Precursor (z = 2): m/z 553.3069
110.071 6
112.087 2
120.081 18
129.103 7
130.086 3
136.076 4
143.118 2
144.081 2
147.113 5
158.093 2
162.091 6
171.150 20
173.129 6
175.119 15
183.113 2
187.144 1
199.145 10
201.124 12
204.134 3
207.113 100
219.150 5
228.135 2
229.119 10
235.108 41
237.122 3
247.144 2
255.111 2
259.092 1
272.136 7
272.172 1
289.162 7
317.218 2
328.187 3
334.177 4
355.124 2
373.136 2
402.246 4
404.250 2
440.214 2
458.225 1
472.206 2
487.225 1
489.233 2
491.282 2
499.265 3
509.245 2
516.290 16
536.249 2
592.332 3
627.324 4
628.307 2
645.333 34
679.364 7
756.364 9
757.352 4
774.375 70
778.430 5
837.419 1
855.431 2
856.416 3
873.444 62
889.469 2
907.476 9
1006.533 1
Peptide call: VVEVSTSSLGK (0.90)
Formula: C47H84N12O18
Error: -3.1 ppm
From protein: NAD(P)-binding domain-containing protein (CFC21_047713, A0A9R1FZZ2)
Protein positions: 314-324
Precursor neutral mass: 1104.599 Da
Explained peaks:
* 171.150 = a2
* 199.145 = b2
* 907.476 = y9
* 129.103 = y1-H2O
* 679.364 = y7
* 147.113 = y1
* 778.430 = y8
* 328.187 = b3
* 204.134 = y2
* 592.332 = y6
* 130.086 = y1-NH3
* 404.250 = y4
* 491.282 = y5
* 889.469 = y9-H2O
* 317.218 = y3
* 1006.533 = y10
Another precursor seems to contribute: SFVEENINR, 2+, precursor 554.27. Ions: y1 175.119, b2 235.108, y2 289.162, b3 334.177, y3 402.246, y4 516.290, y5 645.333, y6 774.375, y7 873.444

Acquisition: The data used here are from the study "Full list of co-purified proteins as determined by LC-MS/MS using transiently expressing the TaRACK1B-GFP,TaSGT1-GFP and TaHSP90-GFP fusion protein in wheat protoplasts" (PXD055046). The sample analysed here came from Triticum aestivum. Sample details: material: protoplasts; genotype: transient expression of TaSGT1-GFP; treatment: bait TaSGT1-GFP; time: 16 h after transfection; extract: immunoprecipitation eluate. Digested with trypsin. Acquired with HCD fragmentation.